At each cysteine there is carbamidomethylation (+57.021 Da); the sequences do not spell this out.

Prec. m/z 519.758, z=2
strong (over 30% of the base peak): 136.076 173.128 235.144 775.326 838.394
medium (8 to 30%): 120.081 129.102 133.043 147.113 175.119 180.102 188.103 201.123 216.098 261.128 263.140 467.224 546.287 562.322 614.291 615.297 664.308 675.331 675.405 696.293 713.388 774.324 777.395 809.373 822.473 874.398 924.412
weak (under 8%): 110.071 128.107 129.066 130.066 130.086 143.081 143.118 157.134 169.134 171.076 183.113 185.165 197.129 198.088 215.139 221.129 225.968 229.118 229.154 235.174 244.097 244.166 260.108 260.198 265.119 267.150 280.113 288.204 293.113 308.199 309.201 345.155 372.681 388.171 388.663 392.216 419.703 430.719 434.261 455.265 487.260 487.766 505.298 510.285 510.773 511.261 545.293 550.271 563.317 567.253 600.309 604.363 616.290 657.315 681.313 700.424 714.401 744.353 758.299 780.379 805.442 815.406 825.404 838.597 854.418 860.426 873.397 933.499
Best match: SIYEEELR - secure
PTMs: none
Elemental formula: C45H71N11O17
Theoretical neutral mass: 1037.5029 Da
Share of listed intensity explained: 31%
Observed mass: 1037.501 Da
Residues whose order the peaks leave open: S1-I2
Peaks accounted for: 175.119 y1 | 288.204 y2 | 546.287 y4 | 675.331 y5 | 838.394 y6 | 419.703 y6²⁺ | 201.123 b2 | 657.315 y5-H2O | 183.113 b2-H2O | 173.128 a2 | 136.076 immonium Y
Probable second peptide in the scan: YVCFYER [z=2] - 263.140 b2 | 467.224 y3 | 614.291 y4 | 774.324 y5 | 873.397 y6

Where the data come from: organism=Scophthalmus maximus. Sample conditions: material: liver lipid droplets; time: 48 hours post-injection; treatment: PBS injection (control). Protease for the digest: trypsin. Instrument: Q Exactive HF; fragmentation: HCD.